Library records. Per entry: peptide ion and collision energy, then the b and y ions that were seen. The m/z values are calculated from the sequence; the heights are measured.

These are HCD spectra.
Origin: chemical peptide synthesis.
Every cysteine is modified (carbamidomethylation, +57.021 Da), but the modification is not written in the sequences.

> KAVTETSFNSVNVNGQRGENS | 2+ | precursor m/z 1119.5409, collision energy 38
200.139	45	b2
299.208	83	b3
400.255	33	b4
529.298	47	b5
562.258	36	y5
630.346	17	b6
690.317	14	y6
717.378	18	b7
747.338	59	y7
861.381	94	y8
960.449	45	y9
1074.492	100	y10
1173.561	54	y11
1260.593	59	y12
1374.636	48	y13
1521.704	13	y14
1608.736	17	y15

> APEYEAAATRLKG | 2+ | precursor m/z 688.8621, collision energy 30
169.097	34	b2
204.134	11	y2
298.140	54	b3
317.218	6	y3
394.243	2	y8++
458.764	2	y9++
461.203	18	b4
473.319	6	y4
530.757	7	b10++
540.296	14	y10++
574.367	16	y5
587.299	8	b11++
590.246	30	b5
604.817	14	y11++
645.404	39	y6
651.346	21	b12++
653.344	100	y12++
661.283	16	b6
716.441	53	y7
732.320	11	b7
787.478	85	y8
803.357	3	b8
916.521	62	y9
1060.506	5	b10
1079.584	47	y10
1173.590	7	b11
1208.627	32	y11
1305.680	2	y12

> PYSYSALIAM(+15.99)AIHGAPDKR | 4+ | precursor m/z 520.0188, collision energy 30
175.119	8	y1
261.123	4	b2
303.214	51	y2
348.155	6	b3
390.709	6	y7++
394.873	5	y11+++
432.568	7	y12+++
482.770	8	y9++
511.219	6	b4
515.294	6	y4
556.287	22	y10++
591.806	100	y11++
598.251	6	b5
643.352	11	y6
648.348	60	y12++
669.288	27	b6
704.890	11	y13++
780.411	20	y7
782.372	15	b7
893.495	4	y8

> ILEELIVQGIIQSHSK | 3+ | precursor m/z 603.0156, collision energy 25
147.113	11	y1
227.175	49	b2
356.218	9	b3
435.246	3	y8++
458.236	5	y4
485.261	11	b4
499.275	7	y9++
548.809	14	y10++
586.294	10	y5
598.345	25	b5
605.351	13	y11++
661.893	16	y12++
699.378	12	y6
726.414	16	y13++
790.936	100	y14++
812.462	10	y7
847.478	46	y15++
869.484	14	y8
997.543	6	y9
1096.611	8	y10
1209.695	5	y11